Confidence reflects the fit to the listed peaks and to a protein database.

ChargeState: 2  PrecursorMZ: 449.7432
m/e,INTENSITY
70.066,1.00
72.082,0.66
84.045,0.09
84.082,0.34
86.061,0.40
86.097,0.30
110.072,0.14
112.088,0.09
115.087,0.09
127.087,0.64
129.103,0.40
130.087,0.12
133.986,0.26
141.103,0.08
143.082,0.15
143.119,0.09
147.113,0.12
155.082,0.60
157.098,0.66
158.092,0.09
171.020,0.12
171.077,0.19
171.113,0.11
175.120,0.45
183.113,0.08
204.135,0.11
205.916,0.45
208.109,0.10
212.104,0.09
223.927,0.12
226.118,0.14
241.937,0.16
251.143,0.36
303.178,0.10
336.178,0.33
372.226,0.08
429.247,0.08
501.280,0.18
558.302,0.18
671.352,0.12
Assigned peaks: 175.120 is y(1)+ +R, 303.178 is y(3)+ +GA, 501.280 is y(5)+ +PT, 251.143 is y(5)++, 558.302 is y(6)+ +G, 671.352 is y(7)+ +P[Oxidation], 336.178 is y(7)++, 157.098 is b(2)+ +VG, 158.092 is y(1)-NH3+, 129.103 is a(2)+, 127.087 is GP-CO internal, 143.082 is P[Oxidation]G-CO internal, 155.082 is GP internal, 171.077 is P[Oxidation]G internal, 70.066 is P immonium, 72.082 is V immonium, 112.088 is R-NH3 immonium
Putative peptide: VGAP[Oxidation]GPTGAR
Match confidence: 90%
PTMs: oxidation on P4 | Mass error: +5.6 ppm | Bonds covered: 6 of 9 | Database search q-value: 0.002 | Protein match: Collagen type I alpha 2 chain (COL1A2, H0VHD0) | Order not fixed by the main ion series: V1-G2, P6-T7, G8-A9

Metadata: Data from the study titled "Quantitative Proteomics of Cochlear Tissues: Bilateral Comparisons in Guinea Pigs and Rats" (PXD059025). Species listed for the study: Rattus norvegicus and Cavia porcellus. Experimental condition: run type: fraction series; material: cochlea (whole tissue); health: healthy; extract: SDS-PAGE in-gel trypsin digest; fraction: gel slice 2. The proteins underwent trypsin digestion. For these measurements the instrument was Q Exactive and fragmentation was done by HCD.